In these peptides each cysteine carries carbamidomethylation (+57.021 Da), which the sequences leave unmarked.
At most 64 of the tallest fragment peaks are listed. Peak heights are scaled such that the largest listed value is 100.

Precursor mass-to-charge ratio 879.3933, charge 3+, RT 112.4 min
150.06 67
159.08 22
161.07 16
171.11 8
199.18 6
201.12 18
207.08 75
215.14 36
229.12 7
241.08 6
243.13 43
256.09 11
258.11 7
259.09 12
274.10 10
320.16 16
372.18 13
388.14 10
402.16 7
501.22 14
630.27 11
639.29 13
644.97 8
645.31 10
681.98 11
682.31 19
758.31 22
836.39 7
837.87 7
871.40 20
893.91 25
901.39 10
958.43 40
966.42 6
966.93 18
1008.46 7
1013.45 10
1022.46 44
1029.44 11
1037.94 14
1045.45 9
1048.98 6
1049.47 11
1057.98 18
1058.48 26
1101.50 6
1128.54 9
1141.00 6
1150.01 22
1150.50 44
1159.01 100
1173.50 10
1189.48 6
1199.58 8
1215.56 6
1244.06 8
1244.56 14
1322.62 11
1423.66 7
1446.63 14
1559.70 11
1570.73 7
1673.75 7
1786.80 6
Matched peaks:
150.06  y1
159.08  int(AS)
171.11  int(LG)
201.12  int(DL-CO)
207.08  y2
215.14  a2
229.12  int(DL)
241.08  int(EE-H2O)
243.13  b2
256.09  int(ASD-H2O)
258.11  int(EQ)
259.09  int(EE)
274.10  int(ASD)
320.16  y3
372.18  b3
388.14  int(EEE)
402.16  int(QASD)
501.22  b4
758.31  b6
836.39  b14²⁺
871.40  b7
893.91  b15²⁺
958.43  b16²⁺
1013.45  b17-H2O²⁺
1022.46  b17²⁺
1048.98  b18-H2O²⁺
1049.47  b18-NH3²⁺
1057.98  b18²⁺
1058.48  b18²⁺ isotope
1101.50  b19²⁺
1128.54  b9
1150.01  b20-H2O²⁺
1150.50  b20-NH3²⁺
1159.01  b20²⁺
1215.56  b21²⁺
1244.06  b22²⁺
1244.56  b22²⁺ isotope
1322.62  b11
1423.66  b12
1570.73  b13
1786.80  b15
Candidates:
#1 LEEEEQIKEGHTFTDEQASDLGM: 99%
Molecular formula: C110H170N28O45S | Theoretical neutral mass: 2635.1596 Da | Precursor error: -0.6 ppm | Bond coverage: 18 of 22 | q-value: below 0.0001 | Precursor neutral mass: 2635.158 Da | Order not fixed by the main ion series: L1-E2, E5-Q6, K8-E9, G10-H11

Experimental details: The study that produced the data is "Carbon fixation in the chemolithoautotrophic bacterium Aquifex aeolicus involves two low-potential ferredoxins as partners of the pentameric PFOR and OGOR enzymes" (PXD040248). The sample originates from Aquifex aeolicus. Shotgun proteomic profiling of the chemolithoautotrophic hyperthermophile Aquifex aeolicus grown on hydrogen, thiosulfate and CO2, to check which carbon fixation enzymes (reverse TCA cycle, putative Wood-Ljungdahl-like pathway) are produced. These two runs are duplicate total-protein extracts prepared with the S-Trap method; there is no experimental contrast. Sample details: strain: VF5; material: cells; medium: SME mineral medium with thiosulfate under H2/CO2; time: late exponential phase; extract: total protein extract (5% SDS), S-Trap digestion. The sample was digested using trypsin. The instrument in this experiment was Q Exactive; ions were fragmented by HCD.